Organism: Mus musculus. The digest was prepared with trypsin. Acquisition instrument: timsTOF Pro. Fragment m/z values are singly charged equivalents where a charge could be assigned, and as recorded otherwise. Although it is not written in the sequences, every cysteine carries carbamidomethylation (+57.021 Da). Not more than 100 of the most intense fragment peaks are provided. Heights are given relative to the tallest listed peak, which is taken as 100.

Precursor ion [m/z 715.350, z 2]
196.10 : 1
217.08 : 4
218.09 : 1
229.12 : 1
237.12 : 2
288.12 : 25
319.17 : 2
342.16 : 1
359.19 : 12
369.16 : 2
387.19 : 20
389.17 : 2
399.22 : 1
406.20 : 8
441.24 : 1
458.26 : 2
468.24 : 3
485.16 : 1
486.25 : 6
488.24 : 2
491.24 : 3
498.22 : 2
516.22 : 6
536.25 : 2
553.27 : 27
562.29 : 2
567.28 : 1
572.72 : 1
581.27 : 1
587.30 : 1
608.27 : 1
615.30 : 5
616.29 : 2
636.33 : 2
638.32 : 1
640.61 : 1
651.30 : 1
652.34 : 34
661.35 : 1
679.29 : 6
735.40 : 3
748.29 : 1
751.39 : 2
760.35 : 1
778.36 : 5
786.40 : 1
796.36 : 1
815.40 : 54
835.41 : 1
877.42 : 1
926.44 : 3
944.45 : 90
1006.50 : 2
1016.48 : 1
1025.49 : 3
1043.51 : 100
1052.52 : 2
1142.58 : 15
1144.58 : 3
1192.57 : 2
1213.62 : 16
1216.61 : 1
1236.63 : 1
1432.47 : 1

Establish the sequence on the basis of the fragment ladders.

Taking the precursor at m/z 715.350 with its charge of 2+, we get a neutral mass of 1428.685 Da.

y ions read from the C-terminal end; the starting point is water plus a proton (19.018):
y 319.17: +300.15 = unidentified residues
y 406.20: +87.03 = S
y 553.27: +147.07 = F
y 652.34: +99.07 = V
y 815.40: +163.06 = Y
y 944.45: +129.05 = E
y 1043.51: +99.06 = V
y 1142.58: +99.07 = V
y 1213.62: +71.04 = A
Step from the final y ion to the whole peptide (MH+): 216.07 = a gap that fits D + T, or E + S (order open)

b series, reading in from the N-terminus, initial value a proton (1.007):
b2 217.08: +216.07 = a gap that fits D + T, or E + S (order open)
b3 288.12: +71.04 = A
b4 387.19: +99.07 = V
b5 486.25: +99.06 = V
b6 615.30: +129.05 = E
b7 778.36: +163.06 = Y
b8 877.42: +99.06 = V

So far the sequence reads {216.07}AVVEYVFS{300.15}, with masses in place of the unread parts.

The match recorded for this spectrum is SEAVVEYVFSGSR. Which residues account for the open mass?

SE weighs 216.075, for the gap of 216.07.
GSR weighs 300.155, for the gap of 300.15.
The peptide's calculated mass is 1428.689 Da.

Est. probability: 0.99
Peak assignments: {"b(2)": 217.08, "internal VE": 229.12, "b(3)": 288.12, "y(3)": 319.17, "a(4)": 359.19, "b(4)": 387.19, "y(4)-17": 389.17, "internal EAVV": 399.22, "y(4)": 406.20, "a(5)": 458.26, "b(5)-18": 468.24, "b(5)": 486.25, "internal VVEY": 491.24, "y(5)-17": 536.25, "y(5)": 553.27, "a(6)": 587.30, "b(6)": 615.30, "y(6)": 652.34, "b(7)-18": 760.35, "b(7)": 778.36, "y(7)": 815.40, "b(8)": 877.42, "y(8)-18": 926.44, "y(8)": 944.45, "b(9)-18": 1006.50, "y(9)-18": 1025.49, "y(9)": 1043.51, "y(10)": 1142.58, "y(11)": 1213.62}